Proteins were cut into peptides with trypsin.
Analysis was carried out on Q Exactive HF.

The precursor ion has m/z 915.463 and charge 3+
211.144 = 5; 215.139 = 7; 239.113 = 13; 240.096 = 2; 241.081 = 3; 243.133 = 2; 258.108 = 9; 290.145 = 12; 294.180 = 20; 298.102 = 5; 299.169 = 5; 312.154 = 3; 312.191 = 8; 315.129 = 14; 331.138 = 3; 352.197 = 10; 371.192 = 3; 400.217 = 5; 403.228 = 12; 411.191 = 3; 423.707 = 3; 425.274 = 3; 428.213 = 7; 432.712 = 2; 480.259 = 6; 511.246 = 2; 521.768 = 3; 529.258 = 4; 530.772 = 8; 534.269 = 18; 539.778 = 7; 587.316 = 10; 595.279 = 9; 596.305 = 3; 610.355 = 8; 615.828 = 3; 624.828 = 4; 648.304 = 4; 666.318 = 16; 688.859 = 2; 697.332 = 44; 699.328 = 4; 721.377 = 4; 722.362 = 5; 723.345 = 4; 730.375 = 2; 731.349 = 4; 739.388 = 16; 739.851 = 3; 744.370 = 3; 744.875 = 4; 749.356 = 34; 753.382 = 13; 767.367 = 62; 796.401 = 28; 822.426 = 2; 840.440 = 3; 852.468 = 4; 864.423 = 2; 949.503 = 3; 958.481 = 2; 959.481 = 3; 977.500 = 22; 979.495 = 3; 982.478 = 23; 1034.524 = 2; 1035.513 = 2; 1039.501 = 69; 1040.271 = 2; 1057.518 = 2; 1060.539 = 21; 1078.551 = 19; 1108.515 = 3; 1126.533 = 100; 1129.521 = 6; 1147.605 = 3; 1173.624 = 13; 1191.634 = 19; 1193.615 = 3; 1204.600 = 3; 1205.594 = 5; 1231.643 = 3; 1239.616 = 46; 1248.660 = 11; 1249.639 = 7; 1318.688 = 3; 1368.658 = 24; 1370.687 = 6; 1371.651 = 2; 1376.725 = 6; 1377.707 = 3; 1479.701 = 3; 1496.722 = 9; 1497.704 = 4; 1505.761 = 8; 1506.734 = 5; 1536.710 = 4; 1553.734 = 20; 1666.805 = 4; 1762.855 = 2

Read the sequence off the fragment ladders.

Neutral mass 2743.367 Da (precursor m/z 915.463, 3+).

y ions read from the C-terminal end; the starting point is water plus a proton (19.018):
y2 290.145: +271.127 = maybe D + R; order not shown
y3 403.228: +113.083 = L/I
y4 534.269: +131.041 = M
y5 697.332: +163.063 = Y
y6 796.401: +99.069 = V
y7 982.478: +186.077 = W
y8 1039.501: +57.023 = G
y9 1126.533: +87.032 = S
y10 1239.616: +113.083 = L/I
y11 1368.658: +129.042 = E
y12 1496.722: +128.064 = Q
y13 1553.734: +57.012 = G
Subtract the last y ion from the whole peptide (MH+): 1190.64 = unidentified residues

b series | from N-terminus | start H+ (1.007):
b2 239.113: +238.106 = maybe H + T; order not shown
b3 352.197: +113.084 = L/I
b4 480.259: +128.062 = Q
b5 595.279: +115.020 = D
b6 666.318: +71.039 = A
b7 767.367: +101.049 = T
b8 864.423: +97.056 = P
b9 977.500: +113.077 = L/I
b10 1078.551: +101.051 = T
b11 1191.634: +113.083 = L/I
b12 1248.660: +57.026 = G
b13 1376.725: +128.065 = Q
b14 1505.761: +129.036 = E

Together the steps give [238.106 Da]LQDATPLTLGQELSGWVYML[271.127 Da], with each open stretch written as its mass. I and L are not distinguished.

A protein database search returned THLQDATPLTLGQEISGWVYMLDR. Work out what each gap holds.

- TH: calculated 238.107, observed 238.106
- DR: calculated 271.128, observed 271.127
The peptide's calculated mass is 2743.364 Da.

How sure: very strong, 99%
Peak identities:
211.14 int(PL)
215.14 int(LT)
239.11 b2
240.10 int(QE-H2O)
243.13 int(EI)
258.11 int(QE)
290.15 y2
294.18 int(TPL-H2O)
299.17 int(LGQ)
312.19 int(TPL)
315.13 int(QDA)
331.14 int(SGW)
352.20 b3
371.19 int(QEI)
400.22 int(TLGQ)
403.23 y3
423.71 b8-H2O²⁺
425.27 int(PLTL)
428.21 int(LQDA)
432.71 b8²⁺
480.26 b4
511.25 y8-H2O²⁺
530.77 b10-H2O²⁺
534.27 y4
539.78 b10²⁺
587.32 b11-H2O²⁺
595.28 b5
610.36 int(PLTLGQ)
615.83 b12-H2O²⁺
624.83 b12²⁺
648.30 b6-H2O
666.32 b6
688.86 b13²⁺
697.33 y5
739.85 y12-H2O²⁺
744.37 b14-H2O²⁺
744.88 b14-NH3²⁺
749.36 b7-H2O
753.38 b14²⁺
767.37 b7
796.40 y6
864.42 b8
949.50 a9
977.50 b9
982.48 y7
1039.50 y8
1060.54 b10-H2O
1078.55 b10
1108.52 y9-H2O
1126.53 y9
1173.62 b11-H2O
1191.63 b11
1239.62 y10
1248.66 b12
1368.66 y11
1376.73 b13
1479.70 y12-NH3
1496.72 y12
1505.76 b14
1536.71 y13-NH3
1553.73 y13